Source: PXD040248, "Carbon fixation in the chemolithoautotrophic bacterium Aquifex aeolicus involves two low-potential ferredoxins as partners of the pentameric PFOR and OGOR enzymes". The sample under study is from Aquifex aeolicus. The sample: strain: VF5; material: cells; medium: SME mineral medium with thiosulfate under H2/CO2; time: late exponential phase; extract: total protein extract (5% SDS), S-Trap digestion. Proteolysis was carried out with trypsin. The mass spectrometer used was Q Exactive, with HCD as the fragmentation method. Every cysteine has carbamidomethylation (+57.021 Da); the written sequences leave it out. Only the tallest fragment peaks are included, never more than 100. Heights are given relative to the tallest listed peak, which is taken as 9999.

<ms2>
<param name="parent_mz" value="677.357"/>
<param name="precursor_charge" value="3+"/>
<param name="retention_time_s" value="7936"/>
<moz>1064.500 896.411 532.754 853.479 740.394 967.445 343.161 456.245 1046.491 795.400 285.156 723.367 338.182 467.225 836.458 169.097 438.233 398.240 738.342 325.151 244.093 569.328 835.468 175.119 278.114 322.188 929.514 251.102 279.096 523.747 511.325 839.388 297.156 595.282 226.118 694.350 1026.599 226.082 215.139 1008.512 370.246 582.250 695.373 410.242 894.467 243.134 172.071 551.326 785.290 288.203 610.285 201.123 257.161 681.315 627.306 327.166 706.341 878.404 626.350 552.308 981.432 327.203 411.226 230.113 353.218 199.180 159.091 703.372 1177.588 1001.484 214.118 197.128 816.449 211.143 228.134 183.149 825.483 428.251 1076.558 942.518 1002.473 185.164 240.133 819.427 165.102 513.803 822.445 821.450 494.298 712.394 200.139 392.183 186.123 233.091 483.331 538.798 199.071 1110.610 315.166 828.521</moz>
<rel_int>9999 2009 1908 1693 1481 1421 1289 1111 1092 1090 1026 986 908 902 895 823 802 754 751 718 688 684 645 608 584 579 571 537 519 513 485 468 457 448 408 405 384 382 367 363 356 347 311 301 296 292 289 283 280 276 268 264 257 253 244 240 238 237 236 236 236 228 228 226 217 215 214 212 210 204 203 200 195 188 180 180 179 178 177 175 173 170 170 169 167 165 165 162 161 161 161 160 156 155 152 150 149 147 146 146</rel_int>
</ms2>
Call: ENVIIGNIIPAGTGVDEYR
Estimated confidence: 99%
Elemental formula: C89H144N24O30; Cleavages seen: 17 of 18; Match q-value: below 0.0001; Protein: DNA-directed RNA polymerase subunit beta' (rpoC, O67763); Residues: 1534-1552
Peak identities:
ion	m/z
int(PA)	169.097
int(GN)	172.071
y1+	175.119
int(IP-CO)	183.149
int(NV-CO)	186.123
int(NI-CO)	200.139
int(IP)	211.143
int(NV)	214.118
b2-H2O+	226.082
int(PAG)	226.118
int(NI)	228.134
int(AGT)	230.113
b2+	244.093
int(IGN)	285.156
a3+	315.166
b3-H2O+	325.151
int(PAGT)	327.166
int(NVI)	327.203
y2+	338.182
b3+	343.161
int(IIGN)	398.240
a4+	428.251
b4-H2O+	438.233
b4+	456.245
y3+	467.225
y10-H2O++	523.747
y10++	532.754
b5-NH3+	552.308
b5+	569.328
y4+	582.250
b6+	626.350
y5+	681.315
y13-NH3++	694.350
a7+	712.394
b7-NH3+	723.367
y6+	738.342
b7+	740.394
a8+	825.483
b8-H2O+	835.468
b8-NH3+	836.458
y7+	839.388
b8+	853.479
y8-H2O+	878.404
y8+	896.411
y9+	967.445
y10-H2O+	1046.491
y10+	1064.500
y11+	1177.588